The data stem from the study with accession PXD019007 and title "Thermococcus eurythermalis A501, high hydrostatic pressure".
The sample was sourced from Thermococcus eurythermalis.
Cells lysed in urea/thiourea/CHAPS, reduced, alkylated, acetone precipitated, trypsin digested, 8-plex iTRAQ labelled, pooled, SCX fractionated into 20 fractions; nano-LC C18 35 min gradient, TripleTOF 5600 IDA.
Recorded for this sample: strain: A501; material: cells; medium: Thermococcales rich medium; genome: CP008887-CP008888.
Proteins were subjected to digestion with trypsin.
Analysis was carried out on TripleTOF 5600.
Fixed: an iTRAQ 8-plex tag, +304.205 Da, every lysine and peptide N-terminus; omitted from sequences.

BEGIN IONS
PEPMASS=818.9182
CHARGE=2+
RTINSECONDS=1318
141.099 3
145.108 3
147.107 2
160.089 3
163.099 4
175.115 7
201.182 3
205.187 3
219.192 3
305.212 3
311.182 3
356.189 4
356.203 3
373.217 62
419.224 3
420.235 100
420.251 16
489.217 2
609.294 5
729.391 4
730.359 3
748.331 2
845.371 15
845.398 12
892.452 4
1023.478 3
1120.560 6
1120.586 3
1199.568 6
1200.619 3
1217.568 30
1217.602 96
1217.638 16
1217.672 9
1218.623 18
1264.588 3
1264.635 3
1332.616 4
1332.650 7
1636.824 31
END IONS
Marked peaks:
* 373.217 = y3
* 729.391 = y7
* 892.452 = y8
* 1023.478 = y9
* 1120.560 = y10
* 1217.602 = y11
* 609.294 = y11++
* 420.235 = b1
* 1264.635 = b9
* 356.189 = y3-NH3
* 1199.568 = y11-H2O
* 1636.824 = p
* 489.217 = int PPMY
* 305.212 = tag ion
Rank 1: DPPMYGIADPTR - 0.99
Modifications: only the fixed ones
Molecular formula: C65[13C]7H113N18[15N]O22S
Theoretical neutral mass: 1635.8233 Da
Precursor mass error: -0.9 ppm
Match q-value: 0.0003
Stretches of unproven order: G6-D9, P10-R12